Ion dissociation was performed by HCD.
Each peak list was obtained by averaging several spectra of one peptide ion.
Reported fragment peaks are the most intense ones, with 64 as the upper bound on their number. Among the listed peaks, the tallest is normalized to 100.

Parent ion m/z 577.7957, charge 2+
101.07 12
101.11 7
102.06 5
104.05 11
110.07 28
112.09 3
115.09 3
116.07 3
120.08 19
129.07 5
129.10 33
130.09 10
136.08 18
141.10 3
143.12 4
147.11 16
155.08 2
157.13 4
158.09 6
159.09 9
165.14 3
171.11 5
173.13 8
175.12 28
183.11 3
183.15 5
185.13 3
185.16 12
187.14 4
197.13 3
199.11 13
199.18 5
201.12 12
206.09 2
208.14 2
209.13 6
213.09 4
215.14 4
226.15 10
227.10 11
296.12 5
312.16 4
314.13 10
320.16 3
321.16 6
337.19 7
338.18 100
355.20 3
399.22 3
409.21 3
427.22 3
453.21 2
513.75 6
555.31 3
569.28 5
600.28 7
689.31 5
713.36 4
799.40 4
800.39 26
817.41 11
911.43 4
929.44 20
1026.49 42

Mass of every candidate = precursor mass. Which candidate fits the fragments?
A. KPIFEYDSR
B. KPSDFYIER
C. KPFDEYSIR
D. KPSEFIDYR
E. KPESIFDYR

E
Count the b and y ions that match: 5 for A, 5 for B, 5 for C, 10 for D and 14 for E.

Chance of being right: 0.99
Explained peaks: y2+ = 338.18 | y8+ = 1026.49 | y1+ = 175.12 | y6+ = 800.39 | y7+ = 929.44 | F immonium = 120.08 | Y immonium = 136.08 | internal PE-CO = 199.11 | internal SI = 201.12 | internal PE = 227.10 | b7+ = 817.41 | b2+ = 226.15 | internal PES = 314.13 | internal SI-CO = 173.13 | b3-H2O+ = 337.19 | y4+ = 600.28 | a1+ = 101.11 | y1-NH3+ = 158.09 | y2-NH3+ = 321.16 | y8++ = 513.75 | b2-NH3+ = 209.13 | E immonium = 102.06 | p-NH3++ = 569.28 | internal PESIFD = 689.31 | internal PES-H2O = 296.12 | y7-H2O+ = 911.43 | y5+ = 713.36 | b7-H2O+ = 799.40 | R-NH3 immonium = 112.09 | internal SI-H2O = 183.11 | b3+ = 355.20 | b7++ = 409.21 | internal PESI = 427.22 | b5+ = 555.31 | y3+ = 453.21 | b2-H2O+ = 208.14